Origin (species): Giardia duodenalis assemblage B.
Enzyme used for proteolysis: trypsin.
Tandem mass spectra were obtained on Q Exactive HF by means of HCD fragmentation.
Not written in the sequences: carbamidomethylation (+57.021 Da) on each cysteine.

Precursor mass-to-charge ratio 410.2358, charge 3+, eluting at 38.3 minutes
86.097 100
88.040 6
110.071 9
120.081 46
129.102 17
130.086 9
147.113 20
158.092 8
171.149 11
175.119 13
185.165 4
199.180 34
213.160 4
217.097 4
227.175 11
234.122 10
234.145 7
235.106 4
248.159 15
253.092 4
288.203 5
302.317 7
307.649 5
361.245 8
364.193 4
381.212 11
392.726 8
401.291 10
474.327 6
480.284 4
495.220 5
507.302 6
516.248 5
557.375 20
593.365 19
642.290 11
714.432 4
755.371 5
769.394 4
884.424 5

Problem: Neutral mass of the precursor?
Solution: From (m/z − 1.00728) × 3 we get 1227.686 Da.

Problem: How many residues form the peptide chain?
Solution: 10 residues.

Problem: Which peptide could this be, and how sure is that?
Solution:
1. IDHEFLLLTK [99%]

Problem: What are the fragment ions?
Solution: L/I immonium = 86.097; D immonium = 88.040; H immonium = 110.071; F immonium = 120.081; y1-H2O = 129.102; y1-NH3 = 130.086; y1 = 147.113; int(LL-CO) = 199.180; int(LL) = 227.175; y2 = 248.159; int(DH) = 253.092; y3 = 361.245; y4 = 474.327; b4 = 495.220; b5 = 642.290; b6 = 755.371

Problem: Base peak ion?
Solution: Peak at m/z 86.097, assigned L/I immonium: the immonium ion of leucine or isoleucine.

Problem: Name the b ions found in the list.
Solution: b4, b5 and b6.

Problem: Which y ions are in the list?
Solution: y1, y2, y3 and y4.